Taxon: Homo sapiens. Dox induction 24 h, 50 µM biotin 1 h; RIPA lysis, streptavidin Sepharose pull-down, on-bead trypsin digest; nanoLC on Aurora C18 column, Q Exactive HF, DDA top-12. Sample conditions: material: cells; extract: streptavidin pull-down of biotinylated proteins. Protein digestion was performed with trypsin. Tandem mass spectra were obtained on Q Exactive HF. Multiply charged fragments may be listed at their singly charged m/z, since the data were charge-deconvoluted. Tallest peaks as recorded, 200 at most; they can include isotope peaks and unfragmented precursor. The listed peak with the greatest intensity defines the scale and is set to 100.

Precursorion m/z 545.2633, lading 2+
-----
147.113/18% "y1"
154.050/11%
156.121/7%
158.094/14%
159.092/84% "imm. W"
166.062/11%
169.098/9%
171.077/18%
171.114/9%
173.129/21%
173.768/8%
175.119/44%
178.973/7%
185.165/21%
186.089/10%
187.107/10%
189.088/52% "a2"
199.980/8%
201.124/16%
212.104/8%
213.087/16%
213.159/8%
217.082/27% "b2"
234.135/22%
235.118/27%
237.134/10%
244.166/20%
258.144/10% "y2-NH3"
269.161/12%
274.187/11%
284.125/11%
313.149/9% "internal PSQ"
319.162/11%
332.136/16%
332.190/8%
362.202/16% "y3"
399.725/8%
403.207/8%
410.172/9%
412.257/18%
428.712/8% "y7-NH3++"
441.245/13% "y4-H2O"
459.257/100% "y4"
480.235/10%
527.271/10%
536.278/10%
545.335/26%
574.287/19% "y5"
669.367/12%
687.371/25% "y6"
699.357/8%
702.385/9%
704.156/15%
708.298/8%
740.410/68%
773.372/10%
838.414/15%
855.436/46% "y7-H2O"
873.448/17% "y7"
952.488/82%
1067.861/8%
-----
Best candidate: SEWLDPSQK
How sure: almost certain
PTMs: none; Formula: C48H72N12O17; Calculated mass: 1088.5138 Da; Precursor mass error: -1.6 ppm; Source protein: Transcription intermediary factor 1-alpha (TRIM24, O15164); Location: 802-810; Species: Homo sapiens; Precursor neutral mass: 1088.512 Da; Order taken from the database: S1-E2, S7-Q8